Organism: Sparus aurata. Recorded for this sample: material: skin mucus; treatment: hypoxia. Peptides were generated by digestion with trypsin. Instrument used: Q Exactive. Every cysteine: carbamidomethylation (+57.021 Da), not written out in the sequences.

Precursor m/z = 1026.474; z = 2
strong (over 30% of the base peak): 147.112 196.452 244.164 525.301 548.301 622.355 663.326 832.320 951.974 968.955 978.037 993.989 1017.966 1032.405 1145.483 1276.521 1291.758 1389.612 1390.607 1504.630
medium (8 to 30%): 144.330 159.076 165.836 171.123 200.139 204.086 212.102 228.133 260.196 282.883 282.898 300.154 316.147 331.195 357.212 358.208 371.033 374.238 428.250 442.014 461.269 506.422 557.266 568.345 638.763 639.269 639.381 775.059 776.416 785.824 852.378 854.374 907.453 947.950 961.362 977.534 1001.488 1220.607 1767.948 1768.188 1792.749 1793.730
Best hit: DAVRDCDEALMIDSSNIK (confident)
Mods: only the fixed ones
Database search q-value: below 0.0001
Precursor neutral mass: 2050.933 Da
Matched peaks: 147.112: y1 +K; 260.196: y2 +I; 374.238: y3 +N; 461.269: y4 +S; 548.301: y5 +S; 663.326: y6 +D; 776.416: y7 +I; 907.453: y8 +M; 1220.607: y11 +EAL; 968.955: y17^2; 557.266: b5; 832.320: b7 +CD; 961.362: b8 +E; 1032.405: b9 +A; 1145.483: b10 +L; 1276.521: b11 +M; 638.763: b11^2; 1389.612: b12 +I; 1504.630: b13 +D; 1792.749: b16 +SSN; 357.212: y3-NH3; 159.076: a2; 200.139: NI-CO internal; 228.133: NI internal; 316.147: IDS internal; 639.269: b11^2 iso1; 1390.607: b12 iso1